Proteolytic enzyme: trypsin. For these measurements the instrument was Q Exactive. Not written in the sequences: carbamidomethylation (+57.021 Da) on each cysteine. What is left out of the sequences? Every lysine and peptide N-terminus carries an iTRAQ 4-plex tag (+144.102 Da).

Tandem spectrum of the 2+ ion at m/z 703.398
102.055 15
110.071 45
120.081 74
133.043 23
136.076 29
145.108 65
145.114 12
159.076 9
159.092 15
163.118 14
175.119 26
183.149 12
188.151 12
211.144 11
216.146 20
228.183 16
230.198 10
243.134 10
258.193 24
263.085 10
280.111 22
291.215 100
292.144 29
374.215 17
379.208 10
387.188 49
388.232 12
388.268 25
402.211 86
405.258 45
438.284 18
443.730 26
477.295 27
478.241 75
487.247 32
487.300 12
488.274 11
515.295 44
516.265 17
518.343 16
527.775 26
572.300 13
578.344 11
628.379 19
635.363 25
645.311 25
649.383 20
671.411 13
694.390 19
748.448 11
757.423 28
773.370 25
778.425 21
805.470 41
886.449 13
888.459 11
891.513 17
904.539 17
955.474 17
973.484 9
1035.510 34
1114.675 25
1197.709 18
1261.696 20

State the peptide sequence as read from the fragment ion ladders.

Precursor neutral mass is 1404.781 Da (m/z 703.398, charge state 2+).

y series, C-terminal end first, starting from the mass of water plus a proton (19.018):
y1 291.215: +272.197 = K(+144.10)
y2 405.258: +114.043 = N
y3 518.343: +113.085 = L/I
y4 649.383: +131.040 = M
y5 778.425: +129.042 = E
y6 891.513: +113.088 = L/I
Final y -> MH+: 514.28 = a gap, not read here

b series, read from the N-terminus, beginning at a proton (1.007):
b1 216.146: +215.139 = A with the terminal +144.10
b? 402.211: +186.065 = perhaps W, or A + D, or E + G (order unknown)
b? 515.295: +113.084 = L/I
b? 628.379: +113.084 = L/I
b? 757.423: +129.044 = E
b? 888.459: +131.036 = M
Interval from the last b ion to the full peptide (MH+ less H2O): 499.32 = a gap, not read here

Result: A<186.065>LLEMLNK, incomplete where a mass is shown. Leu and Ile weigh the same, so both are written L.

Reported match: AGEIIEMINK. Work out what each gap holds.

186.065: GE, 186.064 by calculation
The whole peptide comes to 1404.789 Da, against 1404.781 measured.

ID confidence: firm
Interpreted peaks: immonium E at 102.06, whole tag at 145.11, a1 at 188.15, b1 at 216.15, y1 at 291.22, a3 at 374.22, y2-NH3 at 388.23, b3 at 402.21, y2 at 405.26, a4 at 487.30, b4 at 515.30, y3 at 518.34, b5 at 628.38, y4 at 649.38, prec-H2O 2+ at 694.39, b6 at 757.42, y5 at 778.43, b7 at 888.46, y6 at 891.51